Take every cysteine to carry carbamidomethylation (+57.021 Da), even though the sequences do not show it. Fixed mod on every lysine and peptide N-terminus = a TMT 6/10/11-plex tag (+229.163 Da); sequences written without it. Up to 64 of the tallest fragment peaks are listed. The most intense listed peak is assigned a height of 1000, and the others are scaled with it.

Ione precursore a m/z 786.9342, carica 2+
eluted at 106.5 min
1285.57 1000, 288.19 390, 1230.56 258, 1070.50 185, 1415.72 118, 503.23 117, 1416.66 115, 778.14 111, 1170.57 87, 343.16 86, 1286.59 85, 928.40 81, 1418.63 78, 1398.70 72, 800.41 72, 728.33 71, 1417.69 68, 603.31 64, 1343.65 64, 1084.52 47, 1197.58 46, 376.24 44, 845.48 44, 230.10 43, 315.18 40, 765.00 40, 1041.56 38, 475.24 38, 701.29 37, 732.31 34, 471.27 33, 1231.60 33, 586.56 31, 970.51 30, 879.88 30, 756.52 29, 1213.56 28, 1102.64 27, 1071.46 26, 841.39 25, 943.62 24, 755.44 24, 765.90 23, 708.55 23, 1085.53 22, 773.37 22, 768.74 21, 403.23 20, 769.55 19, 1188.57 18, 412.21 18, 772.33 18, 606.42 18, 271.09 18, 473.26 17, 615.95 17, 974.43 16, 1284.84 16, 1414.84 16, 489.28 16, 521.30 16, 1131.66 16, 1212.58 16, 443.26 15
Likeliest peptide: LCPTVQLEDIR - 99%
Molecular formula: C65[13C]4H118N17[15N]O21S; Error: -0.4 ppm; Explained intensity: 66%; Bonds covered: 9 of 10; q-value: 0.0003; From protein: Transient receptor potential cation channel subfamily V member 2 (TRPV2, Q9Y5S1)
Peak annotations:
m/z 288.19: y2
m/z 315.18: a1
m/z 343.16: b1
m/z 403.23: y3
m/z 475.24: a2
m/z 503.23: b2
m/z 701.29: b4
m/z 755.44: y6-H2O
m/z 773.37: y6
m/z 778.14: precursor-H2O^2+
m/z 800.41: b5
m/z 928.40: b6
m/z 1041.56: b7
m/z 1070.50: y9
m/z 1071.46: y9 iso1
m/z 1170.57: b8
m/z 1212.58: y10-H2O
m/z 1213.56: y10-NH3
m/z 1230.56: y10
m/z 1231.60: y10 iso1
m/z 1285.57: b9
m/z 1286.59: b9 iso1
m/z 1398.70: b10

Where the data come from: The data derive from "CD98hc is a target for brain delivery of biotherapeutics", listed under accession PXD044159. This one is from Homo sapiens. The protease here was trypsin. Fragmentation was carried out by CID, with Orbitrap Fusion as the instrument. Fragments were measured at unit resolution, so match them within 0.5 m/z.